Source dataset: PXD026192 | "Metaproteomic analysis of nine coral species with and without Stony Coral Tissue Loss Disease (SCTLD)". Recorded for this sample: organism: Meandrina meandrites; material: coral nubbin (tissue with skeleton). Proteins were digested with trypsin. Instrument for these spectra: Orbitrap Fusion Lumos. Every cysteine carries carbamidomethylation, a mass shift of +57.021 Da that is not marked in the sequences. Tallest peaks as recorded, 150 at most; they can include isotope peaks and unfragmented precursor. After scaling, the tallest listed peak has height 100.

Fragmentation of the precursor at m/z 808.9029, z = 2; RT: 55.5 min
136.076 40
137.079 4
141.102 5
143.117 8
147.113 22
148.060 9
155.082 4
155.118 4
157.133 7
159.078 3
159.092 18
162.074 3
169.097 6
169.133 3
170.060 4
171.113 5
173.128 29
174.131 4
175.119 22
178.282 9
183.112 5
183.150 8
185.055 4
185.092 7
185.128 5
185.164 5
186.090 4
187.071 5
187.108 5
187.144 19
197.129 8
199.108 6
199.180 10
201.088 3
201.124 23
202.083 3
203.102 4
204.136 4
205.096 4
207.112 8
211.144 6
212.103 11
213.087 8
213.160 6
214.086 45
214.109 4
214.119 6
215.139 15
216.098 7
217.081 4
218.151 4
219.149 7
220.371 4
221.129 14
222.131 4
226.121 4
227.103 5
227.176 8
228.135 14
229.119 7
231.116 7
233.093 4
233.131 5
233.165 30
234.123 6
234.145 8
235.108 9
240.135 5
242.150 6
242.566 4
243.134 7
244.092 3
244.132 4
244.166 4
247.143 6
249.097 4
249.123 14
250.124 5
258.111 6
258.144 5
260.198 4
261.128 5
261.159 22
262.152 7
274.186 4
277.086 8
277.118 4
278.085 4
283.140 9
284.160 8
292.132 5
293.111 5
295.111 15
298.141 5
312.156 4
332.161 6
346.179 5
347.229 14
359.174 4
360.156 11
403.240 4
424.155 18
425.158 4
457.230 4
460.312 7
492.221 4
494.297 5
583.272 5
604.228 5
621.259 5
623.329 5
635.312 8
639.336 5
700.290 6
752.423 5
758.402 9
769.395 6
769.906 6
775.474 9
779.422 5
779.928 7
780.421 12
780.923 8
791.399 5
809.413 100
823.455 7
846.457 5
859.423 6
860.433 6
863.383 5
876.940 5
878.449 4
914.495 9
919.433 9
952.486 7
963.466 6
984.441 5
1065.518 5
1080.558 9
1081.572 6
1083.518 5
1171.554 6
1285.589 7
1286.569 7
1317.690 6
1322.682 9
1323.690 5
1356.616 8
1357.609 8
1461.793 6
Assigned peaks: y1+ (147.113) | y2+ (234.145) | y3+ (347.229) | y4+ (460.312) | y6+ (752.423) | y7+ (823.455) | y9+ (1080.558) | y11+ (1322.682) | b2+ (295.111) | b3+ (424.155) | b3-CH4SO+ (360.156) | immonium Y (136.076) | immonium Y 13C (137.079) | b3+ 13C (425.158) | y11+ 13C (1323.690)
Best match: FM[+15.9949]EIQEAYEILSK
How sure: 0.90
Modified residues: oxidation on M2
Molecular formula: C73H113N15O24S
Precursor mass error: +6.7 ppm
Share of listed intensity explained: 14%
Measured neutral mass: 1615.791 Da